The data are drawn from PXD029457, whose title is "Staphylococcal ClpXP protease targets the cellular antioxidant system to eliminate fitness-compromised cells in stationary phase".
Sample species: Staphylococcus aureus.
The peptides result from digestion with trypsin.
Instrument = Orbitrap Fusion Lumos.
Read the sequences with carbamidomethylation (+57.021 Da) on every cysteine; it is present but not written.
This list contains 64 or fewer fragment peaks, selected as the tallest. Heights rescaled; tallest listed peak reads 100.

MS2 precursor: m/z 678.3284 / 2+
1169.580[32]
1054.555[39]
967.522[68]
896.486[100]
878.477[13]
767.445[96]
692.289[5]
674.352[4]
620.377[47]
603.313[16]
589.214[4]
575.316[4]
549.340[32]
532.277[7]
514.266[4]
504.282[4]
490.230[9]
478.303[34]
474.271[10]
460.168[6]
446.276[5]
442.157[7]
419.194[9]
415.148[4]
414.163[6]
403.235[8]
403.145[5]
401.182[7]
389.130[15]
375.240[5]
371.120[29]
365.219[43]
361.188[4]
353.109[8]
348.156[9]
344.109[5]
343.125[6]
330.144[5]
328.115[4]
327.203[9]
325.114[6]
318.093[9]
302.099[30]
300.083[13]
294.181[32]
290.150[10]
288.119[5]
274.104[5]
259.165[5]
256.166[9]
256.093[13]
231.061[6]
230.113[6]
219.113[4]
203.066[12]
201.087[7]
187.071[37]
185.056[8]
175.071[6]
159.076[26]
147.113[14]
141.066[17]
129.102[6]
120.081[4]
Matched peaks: 147.11 = y(1) +K, 294.18 = y(2) +F, 365.22 = y(3) +A, 478.30 = y(4) +L, 549.34 = y(5) +A, 620.38 = y(6) +A, 767.45 = y(7) +F, 896.49 = y(8) +E, 967.52 = y(9) +A, 1054.56 = y(10) +S, 1169.58 = y(11) +D, 187.07 = b(2) +AD, 302.10 = b(3) +D, 389.13 = b(4) +S, 460.17 = b(5) +A, 589.21 = b(6) +E, 129.10 = y(1)-H2O, 878.48 = y(8)-H2O, 371.12 = b(4)-H2O, 442.16 = b(5)-H2O, 159.08 = a(2), 274.10 = a(3), 175.07 = int. DS-CO, 185.06 = int. DS-H2O, 201.09 = int. AE, 203.07 = int. DS, 219.11 = int. FA, 231.06 = int. DD, 256.17 = int. AAL, 288.12 = int. SAE, 290.15 = int. FAA, 300.08 = int. DDS-H2O, 318.09 = int. DDS, 327.20 = int. AALA, 330.14 = int. AEF-H2O, 348.16 = int. AEF, 403.15 = int. DSAE, 403.24 = int. FAAL, 419.19 = int. AEFA, 120.08 = Imm-F
Call: ADDSAEFAALAFK - high
PTMs: none
Theoretical neutral mass: 1354.6405 Da
Precursor mass error: +1.3 ppm
Share of listed intensity explained: 84%
Bonds covered: 11 of 12
Observed mass: 1354.642 Da